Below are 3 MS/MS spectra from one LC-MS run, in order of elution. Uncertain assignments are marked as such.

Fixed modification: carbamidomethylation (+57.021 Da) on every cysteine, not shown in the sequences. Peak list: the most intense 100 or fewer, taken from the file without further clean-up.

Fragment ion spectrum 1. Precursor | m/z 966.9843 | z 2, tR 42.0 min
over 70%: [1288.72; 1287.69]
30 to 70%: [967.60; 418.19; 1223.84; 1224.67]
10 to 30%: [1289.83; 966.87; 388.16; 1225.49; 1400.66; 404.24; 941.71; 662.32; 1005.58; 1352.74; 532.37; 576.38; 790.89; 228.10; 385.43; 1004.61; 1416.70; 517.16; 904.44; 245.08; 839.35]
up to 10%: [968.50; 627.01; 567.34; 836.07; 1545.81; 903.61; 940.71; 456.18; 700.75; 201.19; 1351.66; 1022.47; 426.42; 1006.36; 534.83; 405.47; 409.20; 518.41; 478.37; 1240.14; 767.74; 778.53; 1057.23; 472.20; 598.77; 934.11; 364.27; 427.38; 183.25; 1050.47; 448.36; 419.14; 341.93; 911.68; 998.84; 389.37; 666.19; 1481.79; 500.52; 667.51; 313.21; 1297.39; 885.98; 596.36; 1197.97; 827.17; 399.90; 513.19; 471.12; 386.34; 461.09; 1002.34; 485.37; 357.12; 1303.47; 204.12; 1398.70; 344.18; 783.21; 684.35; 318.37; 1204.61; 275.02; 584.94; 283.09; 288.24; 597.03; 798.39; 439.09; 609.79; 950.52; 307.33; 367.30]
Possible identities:
#1 LNCEQPSVTLQLM[+15.9949]NIR isolated at M+1: moderate, 65%
#2 LNCEQPSVTLQ[+0.9840]LM[+15.9949]NIR: very weak, 20%
#3 LNCEQ[+0.9840]PSVTLQLM[+15.9949]NIR: very weak, 10%
A deamidated peptide is hard to tell from a heavier isotope of the unmodified one.
From protein: Insulin receptor substrate 2 (IRS2, Q9Y4H2)
Peak identities under the best match:
1287.69  y11
388.16  b3
662.32  y5
228.10  b2
1004.61  y8
517.16  b4
903.61  y7
1398.70  y12-NH3
288.24  y2

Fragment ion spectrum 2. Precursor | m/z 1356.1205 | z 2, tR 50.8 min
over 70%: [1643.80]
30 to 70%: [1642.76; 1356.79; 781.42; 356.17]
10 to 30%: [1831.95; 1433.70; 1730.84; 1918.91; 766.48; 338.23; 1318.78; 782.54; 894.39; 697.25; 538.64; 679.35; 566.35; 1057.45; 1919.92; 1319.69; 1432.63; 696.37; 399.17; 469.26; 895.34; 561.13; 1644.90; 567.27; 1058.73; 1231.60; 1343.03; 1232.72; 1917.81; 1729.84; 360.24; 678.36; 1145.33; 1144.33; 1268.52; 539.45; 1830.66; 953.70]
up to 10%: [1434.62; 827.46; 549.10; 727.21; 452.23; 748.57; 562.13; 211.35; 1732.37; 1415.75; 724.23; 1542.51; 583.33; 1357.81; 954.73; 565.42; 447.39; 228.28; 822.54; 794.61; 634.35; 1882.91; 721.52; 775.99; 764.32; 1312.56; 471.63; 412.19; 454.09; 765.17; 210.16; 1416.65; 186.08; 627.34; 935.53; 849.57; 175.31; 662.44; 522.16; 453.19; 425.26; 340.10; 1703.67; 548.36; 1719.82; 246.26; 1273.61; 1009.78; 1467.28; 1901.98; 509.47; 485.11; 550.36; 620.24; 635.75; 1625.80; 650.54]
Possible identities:
#1 ST[+79.9663]GQLNLSTSPINSSSYLGYNSNAR: weak, 50%
#2 S[+79.9663]TGQLNLSTSPINSSSYLGYNSNAR: weak, 45%
These differ only in where the modification sits.
From protein: Protein furry homolog-like (FRYL, O94915)
Peak identities under the best match:
1642.76  y15
781.42  y7
356.17  b4-H3PO4
782.54  y7 isotope
894.39  y8
1057.45  y9
1432.63  y13
696.37  b7-H3PO4
469.26  b5-H3PO4
561.13  y5
1231.60  y11
1232.72  y11 isotope
1917.81  y18
1729.84  y16
360.24  y3
549.10  b5-H2O
724.23  y6
583.33  b6-H3PO4
447.39  y4
1312.56  y24 2+
454.09  b4
1719.82  b17-H3PO4
246.26  y2
1625.80  y15-NH3

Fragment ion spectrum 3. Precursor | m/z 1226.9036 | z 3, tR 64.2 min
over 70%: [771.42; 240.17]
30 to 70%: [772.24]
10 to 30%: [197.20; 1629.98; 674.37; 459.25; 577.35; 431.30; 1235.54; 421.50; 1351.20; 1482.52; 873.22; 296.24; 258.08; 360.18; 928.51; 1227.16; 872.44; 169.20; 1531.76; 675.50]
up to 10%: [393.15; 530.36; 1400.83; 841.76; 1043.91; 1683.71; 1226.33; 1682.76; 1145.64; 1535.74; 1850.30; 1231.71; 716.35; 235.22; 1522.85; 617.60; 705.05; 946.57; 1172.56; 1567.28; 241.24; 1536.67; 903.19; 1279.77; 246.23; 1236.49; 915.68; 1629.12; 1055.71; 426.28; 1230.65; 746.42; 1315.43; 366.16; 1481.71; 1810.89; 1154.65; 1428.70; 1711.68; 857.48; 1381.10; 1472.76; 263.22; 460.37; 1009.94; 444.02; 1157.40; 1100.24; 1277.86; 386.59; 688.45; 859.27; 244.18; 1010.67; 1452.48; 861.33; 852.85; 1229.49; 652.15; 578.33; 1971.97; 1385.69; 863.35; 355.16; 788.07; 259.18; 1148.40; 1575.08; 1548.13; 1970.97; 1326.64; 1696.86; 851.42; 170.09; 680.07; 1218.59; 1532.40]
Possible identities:
#1 GTVYPVVYVDDSAILDCQ[+0.9840]FSEFYHTPPPGFEK: moderate, 70%
#2 GTVYPVVYVDDSAILDCQFSEFYHTPPPGFEK isolated at M+1: very weak, 10%
A deamidated peptide is hard to tell from a heavier isotope of the unmodified one.
Peak identities under the best match:
771.42  y7
240.17  b3-H2O
772.24  y7 isotope
1629.98  y28 2+
674.37  y6
577.35  y5
1351.20  y23 2+
1482.52  y25 2+
258.08  b3
872.44  y8
1531.76  y26 2+
675.50  y6 isotope
393.15  a4
1400.83  y24 2+
1043.91  y17 2+
1683.71  y14 isotope
1682.76  y14
1535.74  y13
716.35  b7
1172.56  y10
1536.67  y13 isotope
1154.65  y10-H2O
688.45  a7
578.33  y5 isotope
1326.64  b23-H2O 2+

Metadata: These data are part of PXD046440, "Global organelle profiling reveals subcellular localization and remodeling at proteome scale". The study's record names Homo sapiens and Human coronavirus OC43. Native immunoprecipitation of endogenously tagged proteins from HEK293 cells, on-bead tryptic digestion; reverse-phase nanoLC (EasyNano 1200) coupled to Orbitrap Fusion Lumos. The sample: strain: HEK293; material: cells. The digesting enzyme was trypsin. Mass spectrometer Orbitrap Fusion Lumos, fragmentation HCD. The fragment scans are low resolution (about ±0.5 m/z).